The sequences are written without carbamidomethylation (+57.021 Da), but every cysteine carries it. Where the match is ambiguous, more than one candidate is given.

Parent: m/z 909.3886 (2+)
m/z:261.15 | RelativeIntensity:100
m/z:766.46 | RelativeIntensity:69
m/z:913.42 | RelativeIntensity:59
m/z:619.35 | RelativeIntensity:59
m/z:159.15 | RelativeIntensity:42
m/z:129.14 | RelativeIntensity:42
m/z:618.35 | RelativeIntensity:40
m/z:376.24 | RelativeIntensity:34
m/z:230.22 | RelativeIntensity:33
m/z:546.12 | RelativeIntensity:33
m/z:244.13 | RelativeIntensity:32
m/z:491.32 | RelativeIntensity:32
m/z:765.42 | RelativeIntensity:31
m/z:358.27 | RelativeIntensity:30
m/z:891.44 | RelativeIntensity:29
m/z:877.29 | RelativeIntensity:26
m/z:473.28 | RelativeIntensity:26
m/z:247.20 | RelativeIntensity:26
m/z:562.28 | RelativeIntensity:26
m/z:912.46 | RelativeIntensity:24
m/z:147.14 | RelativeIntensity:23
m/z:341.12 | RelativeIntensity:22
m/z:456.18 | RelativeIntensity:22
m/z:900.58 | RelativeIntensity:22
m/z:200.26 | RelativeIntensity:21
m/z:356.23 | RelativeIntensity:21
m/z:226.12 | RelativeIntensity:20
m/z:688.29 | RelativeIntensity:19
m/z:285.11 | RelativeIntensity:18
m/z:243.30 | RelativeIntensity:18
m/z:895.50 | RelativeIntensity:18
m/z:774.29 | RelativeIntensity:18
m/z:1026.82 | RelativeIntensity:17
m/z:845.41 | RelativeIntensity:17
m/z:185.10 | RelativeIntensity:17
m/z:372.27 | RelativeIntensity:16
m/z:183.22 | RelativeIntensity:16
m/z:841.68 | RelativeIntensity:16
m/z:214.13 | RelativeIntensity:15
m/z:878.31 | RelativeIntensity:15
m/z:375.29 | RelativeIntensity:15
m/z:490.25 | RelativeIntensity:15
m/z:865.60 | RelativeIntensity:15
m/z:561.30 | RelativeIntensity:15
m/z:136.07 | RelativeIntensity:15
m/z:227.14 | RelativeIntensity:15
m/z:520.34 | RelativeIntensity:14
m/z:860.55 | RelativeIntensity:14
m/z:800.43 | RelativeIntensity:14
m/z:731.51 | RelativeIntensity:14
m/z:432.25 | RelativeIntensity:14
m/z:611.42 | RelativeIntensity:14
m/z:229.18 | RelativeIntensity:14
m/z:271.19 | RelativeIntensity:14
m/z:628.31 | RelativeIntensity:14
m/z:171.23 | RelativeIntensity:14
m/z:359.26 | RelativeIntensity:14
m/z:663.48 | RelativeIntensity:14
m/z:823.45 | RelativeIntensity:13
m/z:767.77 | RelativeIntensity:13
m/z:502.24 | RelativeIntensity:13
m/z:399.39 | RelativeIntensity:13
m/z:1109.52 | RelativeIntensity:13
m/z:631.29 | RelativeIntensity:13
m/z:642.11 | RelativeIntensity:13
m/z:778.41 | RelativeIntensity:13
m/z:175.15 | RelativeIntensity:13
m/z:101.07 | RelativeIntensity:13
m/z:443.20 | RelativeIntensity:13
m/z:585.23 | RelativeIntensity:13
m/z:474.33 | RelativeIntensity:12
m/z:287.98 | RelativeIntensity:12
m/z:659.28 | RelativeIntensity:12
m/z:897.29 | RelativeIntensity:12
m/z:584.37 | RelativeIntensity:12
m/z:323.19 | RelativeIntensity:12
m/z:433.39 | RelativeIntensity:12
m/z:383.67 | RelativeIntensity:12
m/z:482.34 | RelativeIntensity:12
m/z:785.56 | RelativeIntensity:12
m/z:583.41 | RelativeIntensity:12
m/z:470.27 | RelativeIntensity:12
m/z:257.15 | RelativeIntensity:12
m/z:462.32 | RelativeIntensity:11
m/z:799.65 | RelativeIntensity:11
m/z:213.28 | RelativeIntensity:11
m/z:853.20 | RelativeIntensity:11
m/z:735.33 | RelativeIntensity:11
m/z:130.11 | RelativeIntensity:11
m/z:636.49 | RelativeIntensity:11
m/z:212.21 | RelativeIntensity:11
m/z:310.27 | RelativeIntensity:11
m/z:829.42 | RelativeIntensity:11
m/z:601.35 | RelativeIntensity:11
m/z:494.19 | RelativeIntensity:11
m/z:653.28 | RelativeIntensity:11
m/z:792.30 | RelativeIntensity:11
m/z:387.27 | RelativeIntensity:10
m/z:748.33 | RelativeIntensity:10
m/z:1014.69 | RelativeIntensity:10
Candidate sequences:
- TGAQDGDM[Oxidation]IFFGADN[Deamidated]NK (95%)
PTMs: oxidation on M8 and deamidation on N15; Formula: C76H112N20O30S; Calculated monoisotopic mass: 1816.7574 Da; Error: +2.9 ppm; Explained intensity: 36%; Bond coverage: 13 of 16; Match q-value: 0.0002; Measured neutral mass: 1816.763 Da; Residues whose order the peaks leave open: T1-G2, G6-M8
Peak labels: 147.14: y1, 261.15: y2, 376.24: y3, 491.32: y4, 562.28: y5, 619.35: y6, 766.46: y7, 913.42: y8, 159.15: b2, 230.22: b3, 358.27: b4, 473.28: b5, 792.30: b8, 129.14: y1-H2O, 601.35: y6-H2O, 895.50: y8-H2O, 212.21: b3-H2O, 456.18: b5-NH3, 628.31: b7-NH3, 900.58: p-H2O²⁺

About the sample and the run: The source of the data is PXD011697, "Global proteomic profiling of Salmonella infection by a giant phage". Material from Salmonella phage SPN3US was analysed. Experimental condition: material: cells; medium: M9CA medium with glucose. The proteins underwent trypsin digestion. The experiment used Orbitrap Fusion Lumos as its mass spectrometer. MS2 resolution: low (0.5 m/z tolerance).